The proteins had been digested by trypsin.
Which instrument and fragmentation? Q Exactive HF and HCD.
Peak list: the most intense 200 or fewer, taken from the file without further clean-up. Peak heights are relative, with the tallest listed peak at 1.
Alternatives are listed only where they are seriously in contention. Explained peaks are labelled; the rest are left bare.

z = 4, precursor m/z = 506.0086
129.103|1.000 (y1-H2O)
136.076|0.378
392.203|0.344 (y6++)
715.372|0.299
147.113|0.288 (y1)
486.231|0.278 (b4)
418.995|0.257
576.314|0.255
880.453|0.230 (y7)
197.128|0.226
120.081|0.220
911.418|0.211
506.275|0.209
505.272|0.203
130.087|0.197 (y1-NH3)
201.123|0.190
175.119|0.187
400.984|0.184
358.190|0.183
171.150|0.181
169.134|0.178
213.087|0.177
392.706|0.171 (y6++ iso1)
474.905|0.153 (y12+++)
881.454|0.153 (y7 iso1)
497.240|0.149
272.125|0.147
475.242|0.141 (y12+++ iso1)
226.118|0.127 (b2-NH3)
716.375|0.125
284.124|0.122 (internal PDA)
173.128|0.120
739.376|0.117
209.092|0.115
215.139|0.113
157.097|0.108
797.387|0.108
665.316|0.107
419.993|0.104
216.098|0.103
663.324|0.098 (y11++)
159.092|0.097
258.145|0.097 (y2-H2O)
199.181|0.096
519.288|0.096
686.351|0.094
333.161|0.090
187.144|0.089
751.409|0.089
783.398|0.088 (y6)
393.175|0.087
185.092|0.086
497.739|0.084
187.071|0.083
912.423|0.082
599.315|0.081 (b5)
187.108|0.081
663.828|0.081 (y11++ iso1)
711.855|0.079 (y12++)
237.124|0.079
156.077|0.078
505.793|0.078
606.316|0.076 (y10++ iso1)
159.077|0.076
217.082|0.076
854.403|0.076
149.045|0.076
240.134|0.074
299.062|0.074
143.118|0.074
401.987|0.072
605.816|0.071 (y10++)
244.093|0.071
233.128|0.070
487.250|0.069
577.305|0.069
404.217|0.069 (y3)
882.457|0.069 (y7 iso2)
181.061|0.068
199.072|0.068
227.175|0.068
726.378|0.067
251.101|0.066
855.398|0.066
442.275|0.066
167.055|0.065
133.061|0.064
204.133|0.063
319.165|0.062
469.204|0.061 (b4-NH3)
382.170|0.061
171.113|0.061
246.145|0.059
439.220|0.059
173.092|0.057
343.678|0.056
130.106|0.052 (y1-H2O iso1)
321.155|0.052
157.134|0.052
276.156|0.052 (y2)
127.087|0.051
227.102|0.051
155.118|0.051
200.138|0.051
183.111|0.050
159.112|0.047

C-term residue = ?
Lysine (K)

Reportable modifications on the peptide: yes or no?
No reportable modification.

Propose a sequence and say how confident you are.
{"NKQDLPDAMKPHEIQEK": "very high, 99%"}

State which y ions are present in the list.
y1, y2, y3, y6, y7, y10, y11 and y12.

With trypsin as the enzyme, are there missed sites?
Yes; the enzyme missed 1, after K2.

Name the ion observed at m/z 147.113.
m/z 147.113 is due to y1, that is, the last residue (K), charge 1+.

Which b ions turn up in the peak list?
b4 and b5.